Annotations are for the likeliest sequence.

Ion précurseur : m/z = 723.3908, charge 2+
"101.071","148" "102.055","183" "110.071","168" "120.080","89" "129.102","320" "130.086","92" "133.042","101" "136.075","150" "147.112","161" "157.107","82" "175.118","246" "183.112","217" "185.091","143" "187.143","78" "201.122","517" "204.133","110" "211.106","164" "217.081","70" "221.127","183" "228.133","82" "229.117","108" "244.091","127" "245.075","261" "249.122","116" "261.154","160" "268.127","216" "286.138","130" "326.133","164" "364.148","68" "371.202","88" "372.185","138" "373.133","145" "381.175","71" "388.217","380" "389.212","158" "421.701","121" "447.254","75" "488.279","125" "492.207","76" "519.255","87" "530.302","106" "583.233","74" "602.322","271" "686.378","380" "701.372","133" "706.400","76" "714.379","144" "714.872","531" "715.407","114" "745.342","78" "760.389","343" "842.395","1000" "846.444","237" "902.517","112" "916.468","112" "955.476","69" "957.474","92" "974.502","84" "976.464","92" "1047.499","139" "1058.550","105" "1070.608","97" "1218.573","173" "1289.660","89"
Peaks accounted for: y1 (175.12) | y4 (530.30) | y6 (760.39) | y8 (976.46) | y11 (1289.66) | b6 (686.38) | b8 (916.47) | y1-H2O (157.11) | y6-NH3++ (372.19) | p-H2O++ (714.38) | p-NH3++ (714.87) | imm Q (101.07) | imm E (102.06)
Best hit: RSLITDTEQNLR
Est. probability: 90%
Formula: C59H104N20O22
Monoisotopic mass: 1444.7634 Da
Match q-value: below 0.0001
Taxon: Sparus aurata
Measured neutral mass: 1444.767 Da
Another precursor seems to contribute: EVDEQMLNVQNK [z=2] - y1 (147.11) | b2 (229.12) | y2 (261.15) | y3 (389.21) | y4 (488.28) | y5 (602.32) | y6 (715.41) | y7 (846.44) | y8 (974.50) | y10 (1218.57)

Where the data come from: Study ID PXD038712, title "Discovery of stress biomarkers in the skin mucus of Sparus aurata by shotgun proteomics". Taxonomy: Sparus aurata. Experimental condition: material: skin mucus; treatment: hypoxia. The peptides result from digestion with trypsin. Spectra were acquired on Q Exactive.